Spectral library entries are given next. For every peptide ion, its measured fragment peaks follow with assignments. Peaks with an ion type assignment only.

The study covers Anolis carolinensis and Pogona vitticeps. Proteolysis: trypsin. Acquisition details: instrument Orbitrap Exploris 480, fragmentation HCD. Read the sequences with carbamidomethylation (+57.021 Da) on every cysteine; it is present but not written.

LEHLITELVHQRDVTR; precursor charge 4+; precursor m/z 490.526
<peaks>
#1 110.072 [71] <imm(H)>
#2 175.120 [60] <y1+>
#3 225.124 [24] <b2-H2O+>
#4 375.231 [23] <y3+>
#5 380.194 [51] <b3+>
#6 429.994 [44] <y14++++>
#7 456.240 [100] <y7++>
#8 493.279 [28] <b4+>
#9 505.780 [98] <y8++>
#10 562.324 [91] <y9++>
#11 572.991 [24] <y14+++>
#12 626.838 [46] <y10++>
#13 677.368 [72] <y11++>
#14 733.907 [51] <y12++>
</peaks>
Assignment confidence: confident

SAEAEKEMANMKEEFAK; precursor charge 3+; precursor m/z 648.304
<peaks>
#1 120.082 [13] <imm(F)>
#2 129.103 [79] <y1-H2O+>
#3 130.087 [28] <y1-NH3+>
#4 131.082 [100] <a2+>
#5 147.113 [27] <y1+>
#6 159.077 [65] <b2+>
#7 173.093 [12] <internal-AE-CO>
#8 183.078 [8] <internal-AE-H2O>
#9 201.087 [9] <internal-AE>
#10 218.152 [20] <y2+>
#11 288.120 [24] <b3+>
#12 359.156 [8] <b4+>
#13 365.220 [12] <y3+>
#14 367.688 [5] <y6-NH3++>
#15 376.200 [6] <y6++>
#16 387.187 [5] <internal-EKE>
#17 441.723 [5] <y7++>
#18 488.201 [7] <b5+>
#19 494.263 [11] <y4+>
#20 498.749 [6] <y8++>
#21 534.264 [6] <y9++>
#22 552.601 [11] <y14+++>
#23 595.613 [16] <y15+++>
#24 599.792 [5] <y10++>
#25 605.298 [12] <y5-H2O+>
#26 619.293 [16] <y16+++>
#27 623.305 [30] <y5+>
#28 642.299 [8] <prec-H2O+++>
#29 664.308 [12] <y11++>
#30 719.842 [7] <y12-NH3++>
#31 728.354 [29] <y12++>
#32 745.340 [15] <b7+>
#33 751.395 [31] <y6+>
#34 783.866 [11] <y13-H2O++>
#35 789.852 [6] <b14++>
#36 792.884 [19] <y13++>
#37 819.873 [8] <y14-NH3++>
#38 828.397 [42] <y14++>
#39 876.380 [7] <b8+>
#40 882.443 [16] <y7+>
#41 883.909 [15] <y15-H2O++>
#42 892.918 [38] <y15++>
#43 928.438 [8] <y16++>
#44 947.421 [7] <b9+>
#45 996.490 [15] <y8+>
#46 1061.454 [8] <b10+>
#47 1067.519 [13] <y9+>
#48 1198.569 [19] <y10+>
#49 1327.613 [16] <y11+>
#50 1438.657 [5] <y12-NH3+>
</peaks>
Assignment confidence: confident